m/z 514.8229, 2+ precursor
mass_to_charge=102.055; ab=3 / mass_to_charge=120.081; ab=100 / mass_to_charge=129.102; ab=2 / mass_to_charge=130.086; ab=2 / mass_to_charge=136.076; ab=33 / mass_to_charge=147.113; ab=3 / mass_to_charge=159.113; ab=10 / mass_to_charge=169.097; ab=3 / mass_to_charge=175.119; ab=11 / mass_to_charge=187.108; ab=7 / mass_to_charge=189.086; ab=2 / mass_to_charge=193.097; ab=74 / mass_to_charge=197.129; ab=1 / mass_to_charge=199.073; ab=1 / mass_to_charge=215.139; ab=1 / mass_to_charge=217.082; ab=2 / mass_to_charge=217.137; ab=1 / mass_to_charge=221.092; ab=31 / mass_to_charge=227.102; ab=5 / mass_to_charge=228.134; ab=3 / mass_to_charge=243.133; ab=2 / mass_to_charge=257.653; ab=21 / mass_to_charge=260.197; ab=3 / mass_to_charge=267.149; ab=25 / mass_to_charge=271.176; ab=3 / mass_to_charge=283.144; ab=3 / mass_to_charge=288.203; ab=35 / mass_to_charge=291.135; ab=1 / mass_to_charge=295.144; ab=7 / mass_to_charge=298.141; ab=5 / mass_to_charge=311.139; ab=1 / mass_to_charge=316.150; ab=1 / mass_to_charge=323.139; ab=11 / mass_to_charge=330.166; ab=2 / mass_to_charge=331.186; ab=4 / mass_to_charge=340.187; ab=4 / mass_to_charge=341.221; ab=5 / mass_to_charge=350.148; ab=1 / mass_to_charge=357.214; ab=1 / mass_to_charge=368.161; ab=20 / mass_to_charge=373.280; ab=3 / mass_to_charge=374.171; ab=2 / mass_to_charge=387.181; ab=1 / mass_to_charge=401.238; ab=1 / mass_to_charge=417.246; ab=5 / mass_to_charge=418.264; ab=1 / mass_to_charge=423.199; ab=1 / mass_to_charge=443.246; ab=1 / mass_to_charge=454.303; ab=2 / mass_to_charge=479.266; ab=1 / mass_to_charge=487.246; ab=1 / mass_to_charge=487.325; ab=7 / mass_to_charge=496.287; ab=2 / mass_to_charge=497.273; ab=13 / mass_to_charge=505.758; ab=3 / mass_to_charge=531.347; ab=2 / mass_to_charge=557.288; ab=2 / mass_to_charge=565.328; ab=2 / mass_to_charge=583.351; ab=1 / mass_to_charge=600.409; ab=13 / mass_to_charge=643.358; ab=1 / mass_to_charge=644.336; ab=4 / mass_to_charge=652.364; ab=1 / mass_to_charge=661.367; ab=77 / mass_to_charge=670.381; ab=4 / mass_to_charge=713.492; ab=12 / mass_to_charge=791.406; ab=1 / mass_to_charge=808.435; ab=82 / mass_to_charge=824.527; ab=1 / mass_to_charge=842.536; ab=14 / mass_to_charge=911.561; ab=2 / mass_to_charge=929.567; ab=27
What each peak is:
mz,ion
102.06,Imm-E
129.10,y1-H2O
130.09,y1-NH3
147.11,y1
159.11,a2
169.10,b2-H2O
187.11,b2
260.20,y2
298.14,b3-H2O
316.15,b3
373.28,y3
487.33,y4
600.41,y5
713.49,y6
824.53,y7-H2O
842.54,y7
911.56,y8-H2O
929.57,y8
Sequence: VSEILNLLK
Probability: 99%
Elemental formula: C47H85N11O14; Calculated monoisotopic mass: 1027.6277 Da; Precursor error: +3.4 ppm; Bonds covered: 8 of 8; Observed mass: 1027.631 Da; Order not shown by the fragments: none
Likely interfering peptide: GYFFPELR [z=2] - y1 175.12, b2 221.09, y2 288.20, b3 368.16, y3 417.25, y5 661.37, y6 808.44

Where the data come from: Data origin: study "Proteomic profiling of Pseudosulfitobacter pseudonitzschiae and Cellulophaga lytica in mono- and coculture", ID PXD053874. Species listed for the study: Cellulophaga lytica and Pseudosulfitobacter pseudonitzschiae. Cells harvested from RMAR agar plates, lysed in SDS/DTT buffer by sonication, digested using protein aggregation capture on microparticles; nano-LC (nLC1000) Orbitrap Exploris 480 data-dependent MS/MS, label-free quantification with MaxQuant. Sample conditions: material: cells from agar colonies; medium: RMAR agar (1.2% agar). The protein sample was treated with trypsin for digestion. Peptides were fragmented with HCD and the spectra were recorded on Orbitrap Exploris 480.